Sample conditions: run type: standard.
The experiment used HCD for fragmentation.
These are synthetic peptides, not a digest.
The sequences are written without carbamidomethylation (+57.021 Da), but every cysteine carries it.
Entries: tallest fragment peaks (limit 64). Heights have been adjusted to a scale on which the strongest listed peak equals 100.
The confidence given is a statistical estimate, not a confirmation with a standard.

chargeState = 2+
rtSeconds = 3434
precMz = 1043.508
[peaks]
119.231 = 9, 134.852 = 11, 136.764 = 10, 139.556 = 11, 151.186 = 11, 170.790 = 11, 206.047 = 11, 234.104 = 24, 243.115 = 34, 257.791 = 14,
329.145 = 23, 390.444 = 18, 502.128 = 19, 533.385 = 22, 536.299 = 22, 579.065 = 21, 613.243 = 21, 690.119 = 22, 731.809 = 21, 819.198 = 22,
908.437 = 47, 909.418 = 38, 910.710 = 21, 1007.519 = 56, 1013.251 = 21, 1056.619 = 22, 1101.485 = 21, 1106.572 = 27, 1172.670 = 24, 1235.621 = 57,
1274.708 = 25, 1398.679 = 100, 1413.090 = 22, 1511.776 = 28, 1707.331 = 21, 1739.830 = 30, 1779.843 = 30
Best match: ATSSPMLYEVVYEAGALER (strong, 90%)
Share of listed intensity explained: 39%
Bond coverage: 7 of 18
Measured neutral mass: 2085.001 Da
Residues the ladder does not order: A1-S4, P5-M6, Y12-R19
Peaks accounted for:
* 908.437 = y8
* 1007.519 = y9
* 1106.572 = y10
* 1235.621 = y11
* 1398.679 = y12
* 1511.776 = y13
* 1739.830 = y15
* 329.145 = b4-18